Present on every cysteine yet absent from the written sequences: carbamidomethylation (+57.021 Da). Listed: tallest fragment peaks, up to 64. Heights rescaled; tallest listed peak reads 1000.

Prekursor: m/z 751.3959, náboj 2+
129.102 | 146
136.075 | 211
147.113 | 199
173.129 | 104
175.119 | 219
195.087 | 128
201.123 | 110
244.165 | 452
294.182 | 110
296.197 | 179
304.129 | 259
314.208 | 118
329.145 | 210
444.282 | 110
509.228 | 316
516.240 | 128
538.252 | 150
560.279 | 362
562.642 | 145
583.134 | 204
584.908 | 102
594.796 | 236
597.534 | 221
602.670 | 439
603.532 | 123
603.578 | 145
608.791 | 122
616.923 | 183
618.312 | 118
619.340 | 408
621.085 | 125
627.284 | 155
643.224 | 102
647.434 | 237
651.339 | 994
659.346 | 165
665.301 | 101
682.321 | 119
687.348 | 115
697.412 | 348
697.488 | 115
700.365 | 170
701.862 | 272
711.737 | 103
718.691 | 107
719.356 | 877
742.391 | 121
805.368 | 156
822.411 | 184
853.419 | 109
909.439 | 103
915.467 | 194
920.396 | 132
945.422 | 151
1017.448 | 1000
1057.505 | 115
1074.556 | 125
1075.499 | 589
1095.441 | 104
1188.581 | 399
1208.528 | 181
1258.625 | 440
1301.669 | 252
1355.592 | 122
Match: VTILCDKFSGHPK
How sure: near certain
Close rivals: none in contention
Formula: C67H108N18O19S; Explained intensity: 34%; Bond coverage: 7 of 12; Neutral mass: 1500.777 Da
Peak labels: 651.34 y11++; 1075.50 y9; 244.17 y2; 1258.63 b11; 1188.58 y10; 701.86 y12++; 1301.67 y11; 594.80 y10++; 147.11 y1; 915.47 y8; 296.20 b3-H2O; 538.25 y9++; 129.10 y1-H2O; 742.39 p-H2O++; 314.21 b3; 201.12 b2; 173.13 a2

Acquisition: The sample analysed here came from Homo sapiens. Conditions of this sample: strain: JVM2; material: nuclear protein extract; genotype: BioID2-SOX11 fusion; treatment: doxycycline 0.1 ug/mL and biotin 50 uM; time: 24 h; extract: streptavidin pull-down of biotinylated proteins. Digestion of the proteins employed trypsin. Setup: Orbitrap Fusion Lumos, HCD.